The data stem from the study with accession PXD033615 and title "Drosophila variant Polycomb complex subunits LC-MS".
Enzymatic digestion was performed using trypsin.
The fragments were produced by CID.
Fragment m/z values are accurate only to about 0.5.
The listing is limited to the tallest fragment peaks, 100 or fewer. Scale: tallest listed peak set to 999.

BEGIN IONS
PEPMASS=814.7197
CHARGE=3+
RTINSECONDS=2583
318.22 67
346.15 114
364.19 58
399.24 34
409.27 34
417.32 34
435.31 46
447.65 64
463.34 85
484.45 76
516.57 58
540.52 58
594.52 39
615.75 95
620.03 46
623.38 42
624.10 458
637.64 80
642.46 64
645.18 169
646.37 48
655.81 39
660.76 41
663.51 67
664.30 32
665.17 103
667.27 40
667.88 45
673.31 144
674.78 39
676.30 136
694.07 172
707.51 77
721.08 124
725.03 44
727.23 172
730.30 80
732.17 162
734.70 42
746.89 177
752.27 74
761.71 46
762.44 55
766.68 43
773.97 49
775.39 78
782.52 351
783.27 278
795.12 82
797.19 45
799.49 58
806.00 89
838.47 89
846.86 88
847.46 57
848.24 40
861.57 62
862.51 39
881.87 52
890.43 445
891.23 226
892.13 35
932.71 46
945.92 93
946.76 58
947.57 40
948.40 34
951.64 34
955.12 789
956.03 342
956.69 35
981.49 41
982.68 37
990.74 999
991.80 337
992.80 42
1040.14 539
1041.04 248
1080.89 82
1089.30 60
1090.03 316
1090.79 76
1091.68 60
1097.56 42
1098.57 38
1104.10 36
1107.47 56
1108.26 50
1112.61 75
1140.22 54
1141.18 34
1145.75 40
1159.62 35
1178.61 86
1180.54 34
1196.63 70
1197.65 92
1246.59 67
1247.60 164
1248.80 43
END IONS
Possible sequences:
  YTVVAESEAM[Oxidation]VPASPATAHFHPN (confidence 99%)
Modified residues: oxidation on M10; Molecular formula: C108H160N28O35S; Monoisotopic mass: 2441.1322 Da; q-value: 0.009; Neutral mass: 2441.137 Da; Residues the ladder does not order: Y1-V3, P12-N23
Fragment annotation: 346.15 [b3-H2O+]; 364.19 [b3+]; 463.34 [b4+]; 624.10 [y12++]; 645.18 [b6-H2O+]; 646.37 [b6-H2O+ isotope]; 673.31 [y13++]; 694.07 [y20+++]; 746.89 [y14++]; 782.52 [y15++]; 846.86 [y16++]; 890.43 [y17++]; 945.92 [y18-H2O++]; 955.12 [y18++]; 990.74 [y19++]; 1040.14 [y20++]; 1097.56 [b10+]; 1178.61 [b11-H2O+]; 1196.63 [b11+]; 1246.59 [y12+]